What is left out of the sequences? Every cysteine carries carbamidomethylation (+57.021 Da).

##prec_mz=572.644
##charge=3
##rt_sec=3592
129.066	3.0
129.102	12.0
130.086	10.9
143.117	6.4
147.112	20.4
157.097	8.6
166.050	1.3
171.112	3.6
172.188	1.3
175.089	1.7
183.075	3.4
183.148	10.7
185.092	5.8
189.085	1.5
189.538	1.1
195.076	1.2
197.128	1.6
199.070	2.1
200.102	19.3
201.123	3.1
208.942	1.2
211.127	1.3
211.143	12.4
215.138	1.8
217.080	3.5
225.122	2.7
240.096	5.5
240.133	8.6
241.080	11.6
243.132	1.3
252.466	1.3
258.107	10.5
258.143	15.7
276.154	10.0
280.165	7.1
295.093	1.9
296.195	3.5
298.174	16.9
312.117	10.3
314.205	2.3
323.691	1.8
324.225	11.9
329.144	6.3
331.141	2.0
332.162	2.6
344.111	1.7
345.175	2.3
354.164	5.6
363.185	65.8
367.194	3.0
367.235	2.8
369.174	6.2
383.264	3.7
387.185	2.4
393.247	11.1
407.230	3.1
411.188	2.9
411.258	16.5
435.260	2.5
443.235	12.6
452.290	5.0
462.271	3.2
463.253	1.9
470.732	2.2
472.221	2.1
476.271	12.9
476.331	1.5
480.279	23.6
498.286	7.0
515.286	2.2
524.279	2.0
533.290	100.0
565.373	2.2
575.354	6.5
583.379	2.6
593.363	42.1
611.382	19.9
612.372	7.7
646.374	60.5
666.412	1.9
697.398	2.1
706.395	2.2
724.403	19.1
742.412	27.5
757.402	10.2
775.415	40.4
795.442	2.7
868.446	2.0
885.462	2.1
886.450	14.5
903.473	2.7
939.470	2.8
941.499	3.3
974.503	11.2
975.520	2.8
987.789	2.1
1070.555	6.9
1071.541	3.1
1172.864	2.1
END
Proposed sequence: SPILSLMAQELGISEK
Probability correct: 0.99
Could also be: none
Modifications: none | Elemental formula: C75H130N18O25S | Monoisotopic mass: 1714.9175 Da | Matched intensity: 82% | Cleavages seen: 13 of 15 | Taxon: Homo sapiens | Order taken from the database: S1-P2, L6-M7
Ion assignments: y5 533.29; y3 363.19; y6 646.37; b6-H2O 593.36; y7 775.42; b7 742.41; b5-H2O 480.28; y1 147.11; int. AQ 200.10; b7-H2O 724.40; b3 298.17; b4 411.26; y2-H2O 258.14; y8-NH3 886.45; y4 476.27; y8-H2O(2+) 443.24; int. PI 211.14; y1-H2O 129.10; int. PIL 324.23; y9 974.50; b4-H2O 393.25; y1-NH3 130.09; int. PI-CO 183.15; int. QE 258.11; y7-H2O 757.40; y2 276.15; a2 157.10; b3-H2O 280.17; b5 498.29; b10 1070.56; int. LG-CO 143.12; int. AQE 329.14; b2 185.09; int. QE-H2O 240.10; a4 383.26; int. LG 171.11; int. ILS-H2O 296.20; int. SE 217.08; b9 941.50; int. LS 201.12; int. EL-H2O 225.12; b8-H2O 795.44; y8 903.47; int. SLM 332.16; int. GISE 387.19; y3-H2O 345.18; int. ILS 314.21; y8-H2O 885.46; int. SE-H2O 199.07; int. MAQ 331.14; int. EL-CO 215.14; y6(2+) 323.69; int. SE-CO 189.09; int. EL 243.13

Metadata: The sample was sourced from Homo sapiens. Fragmented by HCD.